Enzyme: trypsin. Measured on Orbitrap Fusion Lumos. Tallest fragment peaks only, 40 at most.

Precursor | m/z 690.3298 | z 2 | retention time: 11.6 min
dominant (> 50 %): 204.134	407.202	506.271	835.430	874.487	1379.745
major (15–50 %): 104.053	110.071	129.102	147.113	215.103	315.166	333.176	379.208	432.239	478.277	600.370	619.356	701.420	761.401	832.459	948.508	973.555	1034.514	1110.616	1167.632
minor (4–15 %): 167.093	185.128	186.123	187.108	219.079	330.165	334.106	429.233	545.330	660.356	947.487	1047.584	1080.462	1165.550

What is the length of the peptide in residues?
Residues: 13.

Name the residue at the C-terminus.
Lysine, K.

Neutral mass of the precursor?
1378.645 Da, which is the difference m/z − 1.00728 multiplied by 2.

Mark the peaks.
147.113 -> y1 +K | 600.370 -> y6 | 701.420 -> y7 +T | 832.459 -> y8 +M | 947.487 -> y9 +D | 1034.514 -> y10 +S | 1165.550 -> y11 +M | 215.103 -> b2 +VD | 129.102 -> y1-H2O | 187.108 -> a2 | 104.053 -> imm. M

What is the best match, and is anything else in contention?
VDMSDMTPAALTK
ID confidence: 0.99

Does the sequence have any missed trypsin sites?
Count: 0.

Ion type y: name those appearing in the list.
y1, y6, y7, y8, y9, y10 and y11.

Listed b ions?
b2.